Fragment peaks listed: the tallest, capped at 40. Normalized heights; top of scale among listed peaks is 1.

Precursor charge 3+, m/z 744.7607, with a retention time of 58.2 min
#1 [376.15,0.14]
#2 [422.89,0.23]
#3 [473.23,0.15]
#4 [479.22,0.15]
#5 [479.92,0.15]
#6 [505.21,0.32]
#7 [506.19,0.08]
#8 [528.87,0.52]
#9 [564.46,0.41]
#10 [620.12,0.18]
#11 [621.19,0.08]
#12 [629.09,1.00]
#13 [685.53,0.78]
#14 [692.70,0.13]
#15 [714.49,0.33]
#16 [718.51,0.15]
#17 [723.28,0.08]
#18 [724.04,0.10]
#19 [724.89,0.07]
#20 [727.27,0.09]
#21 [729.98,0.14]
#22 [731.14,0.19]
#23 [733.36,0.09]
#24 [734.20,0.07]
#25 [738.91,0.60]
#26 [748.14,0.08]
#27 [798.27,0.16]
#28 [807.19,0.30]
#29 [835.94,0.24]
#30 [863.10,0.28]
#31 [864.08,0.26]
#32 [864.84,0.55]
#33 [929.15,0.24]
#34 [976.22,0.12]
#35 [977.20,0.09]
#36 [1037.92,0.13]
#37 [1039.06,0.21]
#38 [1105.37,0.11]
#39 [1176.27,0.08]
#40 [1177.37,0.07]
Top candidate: [+229.1629]-K[+229.1629]QELVAELDQDEK[+229.1629] (0.99)
PTMs: a TMT 6/10/11-plex tag on the N-terminus, a TMT 6/10/11-plex tag on K1 and a TMT 6/10/11-plex tag on K13
Precursor mass error: -0.7 ppm
Share of listed intensity explained: 72%
From protein: Mitogen-activated protein kinase kinase kinase 7 (Map3k7, Q62073)
Precursor neutral mass: 2231.260 Da
Residues whose order the peaks leave open: K1-E3
Peak annotations: 376.15 is y1, 505.21 is y2, 620.12 is y3, 748.14 is y4, 863.10 is y5, 976.22 is y6, 1105.37 is y7, 1176.27 is y8, 422.89 is b3++, 479.22 is b4++, 528.87 is b5++, 564.46 is b6++, 629.09 is b7++, 685.53 is b8++, 807.19 is b10++, 864.84 is b11++, 929.15 is b12++, 731.14 is y4-NH3, 738.91 is precursor-H2O+++, 506.19 is y2 iso1, 621.19 is y3 iso1, 977.20 is y6 iso1, 1177.37 is y8 iso1

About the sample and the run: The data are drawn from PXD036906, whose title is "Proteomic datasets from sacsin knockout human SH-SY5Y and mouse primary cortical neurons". Sample from Mus musculus. The peptides result from digestion with trypsin. Fragmentation by CID. Fragment tolerance: 0.5 m/z.